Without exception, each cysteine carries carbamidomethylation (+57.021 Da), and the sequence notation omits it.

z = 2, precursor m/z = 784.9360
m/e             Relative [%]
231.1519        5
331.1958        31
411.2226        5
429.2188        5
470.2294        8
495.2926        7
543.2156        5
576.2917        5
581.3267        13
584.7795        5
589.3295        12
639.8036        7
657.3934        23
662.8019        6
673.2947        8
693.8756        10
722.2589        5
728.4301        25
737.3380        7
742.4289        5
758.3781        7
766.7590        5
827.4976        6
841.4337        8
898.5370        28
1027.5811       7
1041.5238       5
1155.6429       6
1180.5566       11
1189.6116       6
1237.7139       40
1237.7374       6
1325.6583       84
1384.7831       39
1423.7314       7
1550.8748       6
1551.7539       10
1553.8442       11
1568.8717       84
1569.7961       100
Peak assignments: 1568.8717 prec | 1237.7139 y(12) | 1384.7831 y(13) | 331.1958 y(3) | 898.5370 y(9) | 728.4301 y(7) | 657.3934 y(6) | 581.3267 internal PLEAVA | 1027.5811 y(10) | 827.4976 y(8) | 411.2226 internal PLEA
Peptide candidates:
1. SPFPLEAVAPTKPSK, 0.99
Precursor error: -2.3 ppm | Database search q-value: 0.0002 | Measured neutral mass: 1567.857 Da | Peptide ends: one end was not made by the enzyme | Order taken from the database: S1-P2, P4-L5, P10-K12, P13-K15

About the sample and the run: Sample origin: Homo sapiens. The proteins had been digested by trypsin. Recorded on timsTOF Pro. Note that fragments of known charge are reported as if singly charged.